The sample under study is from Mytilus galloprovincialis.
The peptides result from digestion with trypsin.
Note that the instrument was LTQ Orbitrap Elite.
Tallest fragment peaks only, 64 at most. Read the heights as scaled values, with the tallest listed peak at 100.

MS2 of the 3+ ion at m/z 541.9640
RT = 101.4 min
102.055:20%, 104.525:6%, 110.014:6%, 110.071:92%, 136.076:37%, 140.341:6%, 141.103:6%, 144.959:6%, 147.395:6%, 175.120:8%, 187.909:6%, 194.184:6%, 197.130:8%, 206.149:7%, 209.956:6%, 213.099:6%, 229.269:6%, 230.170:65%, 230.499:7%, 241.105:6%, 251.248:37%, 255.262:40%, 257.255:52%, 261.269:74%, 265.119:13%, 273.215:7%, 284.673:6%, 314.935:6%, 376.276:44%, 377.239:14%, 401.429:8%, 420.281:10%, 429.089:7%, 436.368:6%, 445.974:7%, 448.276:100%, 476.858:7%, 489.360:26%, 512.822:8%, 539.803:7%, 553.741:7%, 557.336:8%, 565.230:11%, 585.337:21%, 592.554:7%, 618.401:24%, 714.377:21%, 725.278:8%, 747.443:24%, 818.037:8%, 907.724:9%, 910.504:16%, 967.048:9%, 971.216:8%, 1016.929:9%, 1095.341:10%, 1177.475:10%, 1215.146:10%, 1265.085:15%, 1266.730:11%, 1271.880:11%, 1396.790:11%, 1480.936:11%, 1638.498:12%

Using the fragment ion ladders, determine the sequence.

With m/z 541.9640 and charge 3+, the precursor has a neutral mass of 1622.870 Da.

The y-ion series, read from the C-terminus, with a start of 19.018 (water plus a proton):
y1 376.276: +357.258 = K(+229.16)
y2 489.360: +113.084 = L/I
y3 618.401: +129.041 = E
y4 747.443: +129.042 = E
y5 910.504: +163.061 = Y
Remainder from the last y ion to MH+: 713.37 = residues not identified by this step

The b-ion series, read from the N-terminus, with a start of 1.007 (one proton):
b1 377.239: +376.232 = F with the terminal +229.16
b2 448.276: +71.037 = A
b3 585.337: +137.061 = H
b4 714.377: +129.040 = E

The peptide assignment is (tmt)-FAHEYEELK(tmt), for which the calculated mass is 1622.871 Da. The mass differences alone cannot distinguish L from I.

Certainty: confident, 99%
Peak labels:
  376.276 y1
  489.360 y2
  618.401 y3
  747.443 y4
  910.504 y5
  377.239 b1
  448.276 b2
  585.337 b3
  714.377 b4
  420.281 a2
  557.336 a3
  102.055 imm. E
  110.071 imm. H
  136.076 imm. Y
  230.170 intact tag